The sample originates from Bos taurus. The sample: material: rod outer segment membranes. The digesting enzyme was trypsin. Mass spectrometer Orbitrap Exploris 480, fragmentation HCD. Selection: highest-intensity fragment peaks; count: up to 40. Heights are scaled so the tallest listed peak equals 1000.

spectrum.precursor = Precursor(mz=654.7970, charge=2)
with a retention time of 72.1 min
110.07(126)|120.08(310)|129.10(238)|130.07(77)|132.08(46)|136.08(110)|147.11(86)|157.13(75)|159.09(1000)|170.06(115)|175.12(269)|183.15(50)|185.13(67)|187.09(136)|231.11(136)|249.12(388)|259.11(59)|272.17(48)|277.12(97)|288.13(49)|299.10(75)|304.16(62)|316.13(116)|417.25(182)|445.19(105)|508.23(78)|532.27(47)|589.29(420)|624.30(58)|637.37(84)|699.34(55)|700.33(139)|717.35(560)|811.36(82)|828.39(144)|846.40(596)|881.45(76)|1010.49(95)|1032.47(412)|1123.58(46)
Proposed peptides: {"EFWEQGDLER": "99%"}
Explained intensity: 74%; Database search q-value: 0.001; Observed mass: 1307.579 Da; Peptide ends: one end was not made by the enzyme; Stretches of unproven order: E1-F2
Fragment matches: immonium W 159.09, y7 846.40, y6 717.35, y5 589.29, y8 1032.47, a2 249.12, immonium F 120.08, y1 175.12, y3 417.25, y7-H2O 828.39, y6-NH3 700.33, int WE 316.13, b3-H2O 445.19, b2 277.12, y8-NH3++ 508.23, y2 304.16, b2-H2O 259.11, y6-H2O 699.34, int WE-CO 288.13, y4 532.27